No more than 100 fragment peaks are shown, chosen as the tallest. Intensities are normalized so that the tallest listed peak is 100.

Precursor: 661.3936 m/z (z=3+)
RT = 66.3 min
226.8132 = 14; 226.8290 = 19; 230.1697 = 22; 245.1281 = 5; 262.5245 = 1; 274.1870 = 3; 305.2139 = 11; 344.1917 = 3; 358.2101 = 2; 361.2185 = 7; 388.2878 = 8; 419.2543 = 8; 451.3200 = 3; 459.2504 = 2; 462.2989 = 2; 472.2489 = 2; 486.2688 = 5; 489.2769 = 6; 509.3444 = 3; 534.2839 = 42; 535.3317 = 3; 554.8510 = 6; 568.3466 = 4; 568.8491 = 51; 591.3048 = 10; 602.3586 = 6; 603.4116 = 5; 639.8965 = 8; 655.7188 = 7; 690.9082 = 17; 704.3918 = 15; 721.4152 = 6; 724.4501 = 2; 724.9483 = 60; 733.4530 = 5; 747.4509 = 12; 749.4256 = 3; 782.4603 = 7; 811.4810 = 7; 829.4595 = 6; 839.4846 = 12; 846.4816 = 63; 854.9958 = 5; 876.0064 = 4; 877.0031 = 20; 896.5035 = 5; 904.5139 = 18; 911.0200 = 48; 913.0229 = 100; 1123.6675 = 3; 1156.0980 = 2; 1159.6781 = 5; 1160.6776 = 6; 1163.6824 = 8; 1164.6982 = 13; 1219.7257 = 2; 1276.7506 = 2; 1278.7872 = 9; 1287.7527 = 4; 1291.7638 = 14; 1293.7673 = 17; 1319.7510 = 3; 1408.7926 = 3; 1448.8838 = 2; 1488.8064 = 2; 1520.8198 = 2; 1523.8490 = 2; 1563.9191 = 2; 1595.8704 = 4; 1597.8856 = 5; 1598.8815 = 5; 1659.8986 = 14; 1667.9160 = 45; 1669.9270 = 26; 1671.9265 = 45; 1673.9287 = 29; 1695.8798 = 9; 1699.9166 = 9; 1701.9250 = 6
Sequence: [+304.2071]-NDGIK[+304.2071]PFIQSVR (firm, 99%)
Calculated mass: 1981.1606 Da | Precursor error: -0.8 ppm | Explained intensity: 39% | Observed mass: 1981.159 Da
Labelled peaks: 274.1870: y2, 305.2139: cleaved tag, 344.1917: y3-NH3, 358.2101: int PFI, 361.2185: y3, 419.2543: b1, 472.2489: y4-NH3, 486.2688: int PFIQ, 489.2769: y4, 534.2839: b2, 568.8491: b5++, 591.3048: b3, 602.3586: y5, 603.4116: int GIK[+304.2071], 639.8965: y8++, 655.7188: p-NH3+++, 690.9082: b7++, 704.3918: b4, 724.9483: y10++, 747.4509: b8++, 749.4256: y6, 782.4603: y11++, 811.4810: b9++, 829.4595: y7-NH3, 846.4816: y7, 854.9958: b10++, 1278.7872: y8, 1448.8838: y10, 1563.9191: y11

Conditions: For digestion, trypsin was used. Which instrument? Orbitrap Fusion Lumos.